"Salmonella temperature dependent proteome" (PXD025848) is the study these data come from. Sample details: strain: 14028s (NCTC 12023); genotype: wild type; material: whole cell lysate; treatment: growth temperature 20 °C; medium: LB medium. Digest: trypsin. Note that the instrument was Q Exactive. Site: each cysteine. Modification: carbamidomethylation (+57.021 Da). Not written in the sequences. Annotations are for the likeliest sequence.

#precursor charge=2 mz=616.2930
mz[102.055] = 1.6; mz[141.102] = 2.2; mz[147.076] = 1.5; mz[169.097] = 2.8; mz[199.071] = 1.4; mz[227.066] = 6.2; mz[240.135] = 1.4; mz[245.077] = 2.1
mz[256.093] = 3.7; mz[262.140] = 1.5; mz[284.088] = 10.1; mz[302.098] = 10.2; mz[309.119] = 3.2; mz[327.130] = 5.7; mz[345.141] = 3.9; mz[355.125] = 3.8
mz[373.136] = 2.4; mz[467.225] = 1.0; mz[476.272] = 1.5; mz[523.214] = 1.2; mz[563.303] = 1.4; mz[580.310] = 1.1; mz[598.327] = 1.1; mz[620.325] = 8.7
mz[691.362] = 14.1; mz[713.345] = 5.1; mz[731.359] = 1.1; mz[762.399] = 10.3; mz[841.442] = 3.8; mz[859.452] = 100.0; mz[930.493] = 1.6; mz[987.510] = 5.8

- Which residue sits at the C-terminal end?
  Lysine, symbol K.

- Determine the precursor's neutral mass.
  1230.571 Da, the result of (m/z minus 1.00728) times 2.

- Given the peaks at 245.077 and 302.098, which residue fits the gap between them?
  The peaks are 57.021 apart, matching glycine (G) with residue mass 57.021.

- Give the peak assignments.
  262.140 y2; 476.272 y4; 563.303 y5; 620.325 y6; 691.362 y7; 762.399 y8; 859.452 y9; 930.493 y10; 987.510 y11; 245.077 b2; 302.098 b3; 373.136 b4; 841.442 y9-H2O; 227.066 b2-H2O; 284.088 b3-H2O; 355.125 b4-H2O; 523.214 b6-H2O; 102.055 a1; 345.141 a4; 141.102 internal AP-CO; 169.097 internal AP; 240.135 internal APA

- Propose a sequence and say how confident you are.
  EDGAPAAGSTLDK
Probability correct: 0.99

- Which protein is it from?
  Glutamate/aspartate import solute-binding protein (gltI, Q9ZF60, Salmonella typhimurium), residues 23 to 35 (not unique: other genes encoding it, 13).

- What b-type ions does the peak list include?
  b2, b3 and b4.